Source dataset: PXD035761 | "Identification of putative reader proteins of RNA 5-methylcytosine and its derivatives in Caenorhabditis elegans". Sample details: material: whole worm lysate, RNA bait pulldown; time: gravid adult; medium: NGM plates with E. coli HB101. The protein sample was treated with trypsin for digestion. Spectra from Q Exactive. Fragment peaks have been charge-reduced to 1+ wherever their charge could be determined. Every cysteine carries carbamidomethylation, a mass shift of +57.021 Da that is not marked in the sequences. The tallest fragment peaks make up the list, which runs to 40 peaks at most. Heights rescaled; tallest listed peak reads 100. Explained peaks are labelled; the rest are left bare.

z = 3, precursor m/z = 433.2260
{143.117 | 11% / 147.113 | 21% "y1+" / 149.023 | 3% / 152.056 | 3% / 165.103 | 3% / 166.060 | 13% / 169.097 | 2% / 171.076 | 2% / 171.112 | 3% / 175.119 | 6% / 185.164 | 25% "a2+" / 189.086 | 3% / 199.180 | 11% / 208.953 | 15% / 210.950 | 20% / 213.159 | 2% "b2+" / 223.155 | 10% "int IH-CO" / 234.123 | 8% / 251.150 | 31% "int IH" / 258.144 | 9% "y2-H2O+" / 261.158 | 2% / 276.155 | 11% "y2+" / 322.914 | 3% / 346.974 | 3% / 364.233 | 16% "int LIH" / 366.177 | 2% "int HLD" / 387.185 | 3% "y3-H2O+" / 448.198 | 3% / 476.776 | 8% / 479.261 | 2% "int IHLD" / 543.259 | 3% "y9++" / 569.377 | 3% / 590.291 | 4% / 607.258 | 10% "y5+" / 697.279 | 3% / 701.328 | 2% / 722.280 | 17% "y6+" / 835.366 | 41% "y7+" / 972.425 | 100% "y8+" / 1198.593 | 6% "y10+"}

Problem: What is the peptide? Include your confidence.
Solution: VLIHLDSDEEK
Est. probability: 99%
Alternatives: none close